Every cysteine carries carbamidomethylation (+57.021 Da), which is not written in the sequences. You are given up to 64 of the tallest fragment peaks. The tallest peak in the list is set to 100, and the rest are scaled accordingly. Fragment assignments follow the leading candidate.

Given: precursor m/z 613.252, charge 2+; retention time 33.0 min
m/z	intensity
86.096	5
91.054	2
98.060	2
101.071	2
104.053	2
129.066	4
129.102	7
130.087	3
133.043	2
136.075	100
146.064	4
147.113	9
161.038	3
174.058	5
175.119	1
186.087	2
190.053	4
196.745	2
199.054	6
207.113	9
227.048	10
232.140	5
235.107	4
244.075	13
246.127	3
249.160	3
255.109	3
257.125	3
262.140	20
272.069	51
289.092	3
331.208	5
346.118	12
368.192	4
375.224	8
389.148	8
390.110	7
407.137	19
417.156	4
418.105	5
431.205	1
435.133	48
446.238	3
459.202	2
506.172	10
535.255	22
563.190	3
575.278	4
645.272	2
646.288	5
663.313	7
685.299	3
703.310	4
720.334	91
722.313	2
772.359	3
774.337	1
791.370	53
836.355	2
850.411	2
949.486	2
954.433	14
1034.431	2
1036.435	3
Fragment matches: 147.113 -> y1+ +K; 262.140 -> y2+ +D; 375.224 -> y3+ +I; 535.255 -> y4+ +C; 663.313 -> y5+ +Q; 720.334 -> y6+ +G; 791.370 -> y7+ +A; 954.433 -> y8+ +Y; 272.069 -> b2+ +CQ[-17.0265]; 435.133 -> b3+ +Y; 506.172 -> b4+ +A; 563.190 -> b5+ +G; 129.102 -> y1-H2O+; 130.087 -> y1-NH3+; 646.288 -> y5-NH3+; 703.310 -> y6-NH3+; 774.337 -> y7-NH3+; 418.105 -> b3-NH3+; 133.043 -> a1+; 244.075 -> a2+; 407.137 -> a3+; 129.066 -> int. AG; 186.087 -> int. GQ; 207.113 -> int. YA-CO; 235.107 -> int. YA; 257.125 -> int. AGQ; 346.118 -> int. GQC; 389.148 -> int. CID; 417.156 -> int. AGQC; 459.202 -> int. GQCI; 86.096 -> imm. L/I; 101.071 -> imm. Q; 136.075 -> imm. Y
Sequence: CQ[-17.0265]YAGQCIDK
Estimated probability: 75%
Alternatives: none of these 25%
Precursor neutral mass: 1224.489 Da

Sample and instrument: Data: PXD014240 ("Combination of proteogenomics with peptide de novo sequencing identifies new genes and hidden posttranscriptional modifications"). Taxon: Sordaria macrospora. Conditions of this sample: strain: R19027 (wild type); genotype: wild type; genome: PRJNA391581; material: mycelium; time: 7 days; medium: BMM liquid medium; method: trypsin digestion, pH 8. The proteins underwent trypsin digestion.